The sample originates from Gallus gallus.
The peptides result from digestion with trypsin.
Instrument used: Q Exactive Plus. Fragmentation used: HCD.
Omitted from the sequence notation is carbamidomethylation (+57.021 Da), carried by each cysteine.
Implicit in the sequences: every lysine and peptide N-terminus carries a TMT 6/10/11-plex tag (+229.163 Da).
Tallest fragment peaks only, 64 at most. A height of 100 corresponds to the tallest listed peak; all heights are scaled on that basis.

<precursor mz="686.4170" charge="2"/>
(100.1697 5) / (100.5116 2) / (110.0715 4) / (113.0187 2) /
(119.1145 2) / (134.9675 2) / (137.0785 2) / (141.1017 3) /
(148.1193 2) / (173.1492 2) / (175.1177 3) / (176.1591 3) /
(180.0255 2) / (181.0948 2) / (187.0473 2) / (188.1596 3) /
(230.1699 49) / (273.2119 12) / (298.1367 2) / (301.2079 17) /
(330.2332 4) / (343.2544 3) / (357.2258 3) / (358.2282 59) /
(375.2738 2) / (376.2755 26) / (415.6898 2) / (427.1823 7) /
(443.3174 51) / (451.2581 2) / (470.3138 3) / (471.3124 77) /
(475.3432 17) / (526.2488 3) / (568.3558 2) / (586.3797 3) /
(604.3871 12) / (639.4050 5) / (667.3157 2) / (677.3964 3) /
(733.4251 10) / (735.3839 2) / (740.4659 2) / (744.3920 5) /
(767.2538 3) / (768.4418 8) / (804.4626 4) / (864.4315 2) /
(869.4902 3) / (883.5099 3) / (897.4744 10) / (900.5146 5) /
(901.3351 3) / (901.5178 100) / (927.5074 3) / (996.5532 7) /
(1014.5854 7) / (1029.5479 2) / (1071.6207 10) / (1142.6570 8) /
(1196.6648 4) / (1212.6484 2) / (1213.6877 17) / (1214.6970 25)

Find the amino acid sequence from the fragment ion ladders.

The precursor at m/z 686.4170 with charge 2+ has a neutral mass of 1370.819 Da.

The y ladder begins at 19.018 (water plus a proton) and is read from the C-terminus:
y1 376.2755: +357.2577 = K(+229.16)
y2 475.3432: +99.0677 = V
y3 604.3871: +129.0439 = E
y4 733.4251: +129.0380 = E
y5 804.4626: +71.0375 = A
y6 901.5178: +97.0552 = P
y7 1014.5854: +113.0676 = L/I
y8 1071.6207: +57.0353 = G
Last y -> MH+ (whole peptide): 300.21 = A with the terminal +229.16

b series, read from the N-terminus, starting from a proton (1.007):
b1 301.2079: +300.2006 = A with the terminal +229.16
b2 358.2282: +57.0203 = G
b3 471.3124: +113.0842 = L/I
b4 568.3558: +97.0434 = P
b5 639.4050: +71.0492 = A
b6 768.4418: +129.0368 = E
b7 897.4744: +129.0326 = E
b8 996.5532: +99.0788 = V
Difference between MH+ less water and the last b ion: 357.26 = K(+229.16)

The peptide assignment is AGIPAEEVK, for which the calculated mass is 1370.818 Da. The masses do not tell L from I, so that choice is not read from the ladders.

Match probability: 99%
Identified fragments:
- whole tag, 230.1699
- a_1+, 273.2119
- internal PAE, 298.1367
- b_1+, 301.2079
- a_2+, 330.2332
- b_2+, 358.2282
- y_1+, 376.2755
- internal PAEE, 427.1823
- a_3+, 443.3174
- y_6++, 451.2581
- b_3+, 471.3124
- y_2+, 475.3432
- internal PAEEV, 526.2488
- b_4+, 568.3558
- y_3-H2O+, 586.3797
- y_3+, 604.3871
- b_5+, 639.4050
- y_4+, 733.4251
- b_6+, 768.4418
- y_5+, 804.4626
- a_7+, 869.4902
- y_6-H2O+, 883.5099
- b_7+, 897.4744
- y_6+, 901.5178
- b_8+, 996.5532
- y_7+, 1014.5854
- y_8+, 1071.6207